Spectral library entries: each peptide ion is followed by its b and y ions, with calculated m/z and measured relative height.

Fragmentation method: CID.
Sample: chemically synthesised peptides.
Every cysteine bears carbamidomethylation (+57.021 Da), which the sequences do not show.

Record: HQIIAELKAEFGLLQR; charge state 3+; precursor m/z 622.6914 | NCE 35
266.125: 16.0 [b2]
303.178: 4.0 [y2]
367.221: 2.0 [y6^2]
379.209: 6.0 [b3]
416.262: 9.0 [y3]
431.743: 1.0 [y7^2]
467.279: 3.0 [b8^2]
492.293: 9.0 [b4]
502.798: 10.0 [b9^2]
529.346: 7.0 [y4]
531.309: 14.0 [y9^2]
563.330: 7.0 [b5]
567.319: 12.0 [b10^2]
586.367: 31.0 [y5]
587.851: 83.0 [y10^2]
640.854: 5.0 [b11^2]
652.372: 3.0 [y11^2]
669.364: 1.0 [b12^2]
687.891: 13.0 [y12^2]
692.373: 43.0 [b6]
725.906: 5.0 [b13^2]
733.436: 40.0 [y6]
744.433: 31.0 [y13^2]
782.448: 2.0 [b14^2]
800.975: 100.0 [y14^2]
805.457: 40.0 [b7]
846.478: 4.0 [b15^2]
862.478: 26.0 [y7]
865.004: 79.0 [y15^2]
933.515: 61.0 [y8]
1061.610: 5.0 [y9]
1174.694: 1.0 [y10]

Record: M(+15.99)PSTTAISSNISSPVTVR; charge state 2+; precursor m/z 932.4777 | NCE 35
274.187: 1.0 [y2]
332.127: 2.0 [b3]
375.235: 10.0 [y3]
433.175: 2.0 [b4]
474.303: 2.0 [y4]
534.223: 3.0 [b5]
571.356: 65.0 [y5]
605.260: 12.0 [b6]
658.388: 42.0 [y6]
718.344: 18.0 [b7]
745.420: 65.0 [y7]
766.918: 1.0 [y15^2]
805.376: 8.0 [b8]
810.434: 2.0 [y16^2]
858.504: 18.0 [y8]
892.408: 5.0 [b9]
972.547: 19.0 [y9]
1006.451: 5.0 [b10]
1059.579: 34.0 [y10]
1119.535: 20.0 [b11]
1146.611: 100.0 [y11]
1206.567: 13.0 [b12]
1259.695: 40.0 [y12]
1293.599: 14.0 [b13]
1330.733: 17.0 [y13]
1431.780: 13.0 [y14]
1489.720: 7.0 [b15]
1532.828: 10.0 [y15]
1590.768: 2.0 [b16]
1619.860: 2.0 [y16]
1689.836: 4.0 [b17]

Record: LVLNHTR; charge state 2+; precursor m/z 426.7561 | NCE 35
175.119: 4.0 [y1]
213.160: 27.0 [b2]
264.138: 4.0 [y4^2]
276.167: 11.0 [y2]
320.680: 72.0 [y5^2]
326.244: 4.0 [b3]
370.214: 22.0 [y6^2]
413.226: 13.0 [y3]
440.287: 1.0 [b4]
527.268: 34.0 [y4]
577.346: 5.0 [b5]
640.353: 100.0 [y5]
678.393: 3.0 [b6]
739.421: 3.0 [y6]

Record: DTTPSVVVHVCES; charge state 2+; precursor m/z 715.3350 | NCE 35
217.082: 3.2 [b2]
235.092: 2.1 [y2]
318.130: 2.1 [b3]
395.123: 11.8 [y3]
464.731: 3.2 [y8^2]
494.192: 4.3 [y4]
502.214: 2.1 [b5]
508.247: 2.1 [y9^2]
518.277: 2.1 [b10^2]
556.774: 100.0 [y10^2]
598.292: 59.1 [b11^2]
601.283: 15.1 [b6]
607.298: 50.5 [y11^2]
631.250: 31.2 [y5]
657.822: 19.4 [y12^2]
662.814: 77.4 [b12^2]
700.351: 17.2 [b7]
730.319: 18.3 [y6]
799.420: 9.7 [b8]
829.387: 36.5 [y7]
928.456: 8.6 [y8]
936.479: 5.4 [b9]
1015.488: 4.3 [y9]
1035.547: 16.1 [b10]
1112.541: 57.0 [y10]
1195.578: 16.1 [b11]
1213.588: 3.2 [y11]

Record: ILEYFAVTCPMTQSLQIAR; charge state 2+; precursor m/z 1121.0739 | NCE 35
359.240: 3.0 [y3]
487.299: 8.0 [y4]
519.281: 2.0 [b4]
600.383: 4.0 [y5]
666.350: 4.0 [b5]
687.415: 15.0 [y6]
737.387: 10.0 [b6]
788.403: 1.0 [y14^2]
815.473: 8.0 [y7]
836.455: 22.0 [b7]
861.937: 2.0 [y15^2]
916.521: 9.0 [y8]
937.503: 12.0 [b8]
943.469: 7.0 [y16^2]
1007.990: 4.0 [y17^2]
1047.562: 3.0 [y9]
1064.532: 2.0 [y18^2]
1097.534: 25.0 [b9]
1144.614: 100.0 [y10]
1194.586: 1.0 [b10]
1304.645: 63.0 [y11]
1325.627: 3.0 [b11]
1405.693: 82.0 [y12]
1426.675: 2.0 [b12]
1504.761: 19.0 [y13]
1554.733: 5.0 [b13]
1575.798: 15.0 [y14]
1641.765: 2.0 [b14]
1722.867: 4.0 [y15]
1754.849: 3.0 [b15]
1882.908: 3.0 [b16]
1995.992: 3.0 [b17]

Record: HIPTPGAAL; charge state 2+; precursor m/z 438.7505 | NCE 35
132.102: 4.0 [y1]
203.139: 13.0 [y2]
251.150: 3.0 [b2]
337.685: 9.0 [b7^2]
373.203: 100.0 [b8^2]
428.250: 23.0 [y5]
449.251: 20.0 [b4]
603.325: 1.0 [b6]
674.362: 28.0 [b7]
745.399: 30.0 [b8]

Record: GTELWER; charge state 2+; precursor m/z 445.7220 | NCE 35
159.076: 14.0 [b2]
175.119: 15.0 [y1]
288.119: 19.0 [b3]
304.162: 27.0 [y2]
366.687: 21.0 [y5^2]
401.203: 41.0 [b4]
417.211: 12.0 [y6^2]
490.241: 100.0 [y3]
587.282: 15.0 [b5]
603.325: 55.0 [y4]
716.325: 12.0 [b6]
732.367: 51.0 [y5]